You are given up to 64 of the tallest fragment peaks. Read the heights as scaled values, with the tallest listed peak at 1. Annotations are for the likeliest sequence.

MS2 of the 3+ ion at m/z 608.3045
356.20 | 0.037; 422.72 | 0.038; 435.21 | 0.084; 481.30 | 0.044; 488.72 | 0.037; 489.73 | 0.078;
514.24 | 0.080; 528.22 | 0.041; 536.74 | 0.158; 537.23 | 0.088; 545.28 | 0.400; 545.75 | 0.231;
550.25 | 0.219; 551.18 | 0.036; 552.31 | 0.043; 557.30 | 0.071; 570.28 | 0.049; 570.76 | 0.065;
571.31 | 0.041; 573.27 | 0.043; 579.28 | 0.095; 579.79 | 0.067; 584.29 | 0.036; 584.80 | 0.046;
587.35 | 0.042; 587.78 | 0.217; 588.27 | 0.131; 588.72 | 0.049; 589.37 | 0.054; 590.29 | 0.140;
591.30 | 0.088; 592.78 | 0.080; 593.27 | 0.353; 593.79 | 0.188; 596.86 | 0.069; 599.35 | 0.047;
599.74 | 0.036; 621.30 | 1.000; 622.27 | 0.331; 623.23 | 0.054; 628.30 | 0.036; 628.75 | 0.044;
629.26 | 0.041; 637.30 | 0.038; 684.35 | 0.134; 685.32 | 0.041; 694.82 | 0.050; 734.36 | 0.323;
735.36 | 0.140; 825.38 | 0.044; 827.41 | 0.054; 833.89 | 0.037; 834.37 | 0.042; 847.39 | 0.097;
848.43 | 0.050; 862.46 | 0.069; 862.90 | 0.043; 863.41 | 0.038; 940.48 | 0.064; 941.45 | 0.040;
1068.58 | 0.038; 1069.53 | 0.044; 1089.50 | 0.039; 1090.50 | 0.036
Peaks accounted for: y3 +IM[+15.9949]R (435.21) | y4 +D (550.25) | y5 +A (621.30) | y6 +I (734.36) | y8^2 +NQ (488.72) | y9^2 +Y (570.28) | y14^2 (833.89) | b5 (514.24) | b7 +VA (684.35) | b8 +Y (847.39) | b9^2 +N (481.30) | b10 +Q (1089.50) | b10^2 (545.28) | b12^2 +IA (637.30) | b13^2 +D (694.82) | b10-NH3^2 or b10-H2O^2 (536.74) | b11-H2O^2 or b11-NH3^2 (593.27) | y4 isotope (551.18) | y5 isotope (622.27) | b7 isotope (685.32) | y6 isotope (735.36) | b8 isotope (848.43)
Putative peptide: VGDNKVAYNQIADIM[+15.9949]R (0.99)
Chemical formula: C77H127N23O26S
Calculated monoisotopic mass: 1821.9043 Da
Precursor mass error: -6.9 ppm
Intensity explained: 57%
Backbone bonds with an ion: 9 of 15
Precursor neutral mass: 1821.892 Da

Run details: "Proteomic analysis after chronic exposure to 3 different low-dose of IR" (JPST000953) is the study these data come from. The study examines how chronic exposure to low-dose ionizing radiation changes the whole-body proteome of medaka fish. Fish were exposed for 190 days to one of three dose rates (2.25, 21.01 or 204.3 mGy/day), and whole-body proteomes were analysed. Recorded for this sample: organism: Oryzias latipes; material: whole body. The peptides come from proteins digested with trypsin. Expect fragment mass errors of up to 0.5 m/z.